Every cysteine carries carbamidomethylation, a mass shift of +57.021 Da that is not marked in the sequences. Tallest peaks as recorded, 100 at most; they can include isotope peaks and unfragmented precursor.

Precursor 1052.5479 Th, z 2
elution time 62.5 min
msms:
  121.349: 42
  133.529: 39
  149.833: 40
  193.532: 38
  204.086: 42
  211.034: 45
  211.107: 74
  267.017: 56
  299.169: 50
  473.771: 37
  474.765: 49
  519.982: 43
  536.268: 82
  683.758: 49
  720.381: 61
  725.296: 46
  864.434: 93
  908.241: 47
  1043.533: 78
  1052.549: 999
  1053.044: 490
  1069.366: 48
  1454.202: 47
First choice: VQALTNEKNEIGSALSQSSK
Confidence: possible
Observed mass: 2103.081 Da
Fragment ions:
211.107: b2-NH3
299.169: b3
536.268: y5
720.381: y7
864.434: y9
1043.533: precursor-H2O++
1052.549: precursor++
1053.044: precursor++ isotope

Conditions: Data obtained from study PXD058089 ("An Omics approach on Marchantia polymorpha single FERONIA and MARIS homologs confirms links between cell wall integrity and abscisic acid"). The sample derives from Marchantia polymorpha. Sample conditions: run type: fraction series; material: thallus with rhizoids; pooled conditions: Tak-1, Tak-2, Mpfer-1, Mpmri-1; extract: strong cation exchange fractionation; fraction: SCX fraction 7. Peptides were produced with trypsin as the protease. Note that the data were acquired on Q Exactive Plus with HCD fragmentation.